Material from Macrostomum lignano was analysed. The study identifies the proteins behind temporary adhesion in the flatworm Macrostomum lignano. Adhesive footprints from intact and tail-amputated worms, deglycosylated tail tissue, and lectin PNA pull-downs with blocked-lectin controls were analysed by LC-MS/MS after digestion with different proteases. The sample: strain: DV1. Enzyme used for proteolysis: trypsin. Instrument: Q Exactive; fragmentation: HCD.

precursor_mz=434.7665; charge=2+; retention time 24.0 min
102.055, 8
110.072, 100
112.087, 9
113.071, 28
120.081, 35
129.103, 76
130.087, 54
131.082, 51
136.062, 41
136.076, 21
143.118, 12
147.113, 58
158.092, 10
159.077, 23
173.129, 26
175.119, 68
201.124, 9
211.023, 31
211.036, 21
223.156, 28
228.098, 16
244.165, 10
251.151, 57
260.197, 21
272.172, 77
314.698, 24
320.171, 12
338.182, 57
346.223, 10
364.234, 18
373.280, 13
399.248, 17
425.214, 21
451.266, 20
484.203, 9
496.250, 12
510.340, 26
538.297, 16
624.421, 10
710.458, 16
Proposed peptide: ASSIHILK
P(correct): 99%
Error: +0.7 ppm
Explained intensity: 52%
Bond coverage: 6 of 7
Order taken from the database: S3-I4
Peak identities:
110.072 Imm-H
129.103 y1-H2O
147.113 y1
338.182 internal SIH
130.087 y1-NH3
131.082 a2
510.340 y4
159.077 b2
425.214 internal SSIH
260.197 y2
451.266 internal SIHI
364.234 internal IHI
399.248 y7^2
710.458 y6
228.098 b3-H2O
373.280 y3
496.250 b5
320.171 internal SIH-H2O